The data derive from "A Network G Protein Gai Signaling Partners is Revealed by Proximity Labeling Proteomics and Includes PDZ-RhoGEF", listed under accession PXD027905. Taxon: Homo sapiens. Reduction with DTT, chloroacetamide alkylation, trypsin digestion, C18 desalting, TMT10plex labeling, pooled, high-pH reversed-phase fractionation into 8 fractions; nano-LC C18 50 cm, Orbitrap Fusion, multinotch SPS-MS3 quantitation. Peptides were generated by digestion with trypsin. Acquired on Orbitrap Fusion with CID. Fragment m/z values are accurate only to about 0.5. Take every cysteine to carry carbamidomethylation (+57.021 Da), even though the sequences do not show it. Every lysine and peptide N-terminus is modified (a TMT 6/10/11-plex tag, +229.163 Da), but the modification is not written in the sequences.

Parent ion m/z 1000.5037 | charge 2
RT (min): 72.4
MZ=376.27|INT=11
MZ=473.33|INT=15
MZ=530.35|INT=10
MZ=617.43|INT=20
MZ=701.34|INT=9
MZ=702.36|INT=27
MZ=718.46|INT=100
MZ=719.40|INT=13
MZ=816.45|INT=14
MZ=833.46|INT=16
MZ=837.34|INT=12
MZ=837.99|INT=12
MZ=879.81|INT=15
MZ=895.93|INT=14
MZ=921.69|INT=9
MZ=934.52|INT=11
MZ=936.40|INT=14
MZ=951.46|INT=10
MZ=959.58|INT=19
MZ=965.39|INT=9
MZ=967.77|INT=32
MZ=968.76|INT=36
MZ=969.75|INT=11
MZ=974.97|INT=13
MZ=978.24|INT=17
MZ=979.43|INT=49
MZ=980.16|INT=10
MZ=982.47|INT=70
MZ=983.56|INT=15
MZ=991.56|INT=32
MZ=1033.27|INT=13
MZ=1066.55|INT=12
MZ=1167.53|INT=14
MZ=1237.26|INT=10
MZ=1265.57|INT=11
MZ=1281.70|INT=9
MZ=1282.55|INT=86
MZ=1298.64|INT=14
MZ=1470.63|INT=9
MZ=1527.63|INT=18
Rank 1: EQGTGNSYTDTSGPK (prob. 0.99)
Modified residues: only the fixed ones
Chemical formula: C78[13C]8H136N20[15N]2O32
Precursor error: +1.4 ppm
Matched intensity: 54%
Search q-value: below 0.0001
Source protein: AF4/FMR2 family member 4 (AFF4, Q9UHB7)
Taxon: Homo sapiens
Precursor neutral mass: 1998.993 Da
Order not fixed by the main ion series: E1-G5, S7-Y8
Peak annotations: 718.46 y5, 1282.55 b10, 991.56 precursor-H2O^2, 702.36 b5, 617.43 y4, 1527.63 b13, 833.46 y6, 473.33 y2, 1298.64 y10, 1167.53 b9, 816.45 b6, 719.40 y5+i, 1066.55 b8, 1265.57 b10-NH3, 934.52 y7, 376.27 y1, 530.35 y3, 701.34 y5-NH3, 1470.63 b12, 1281.70 y10-NH3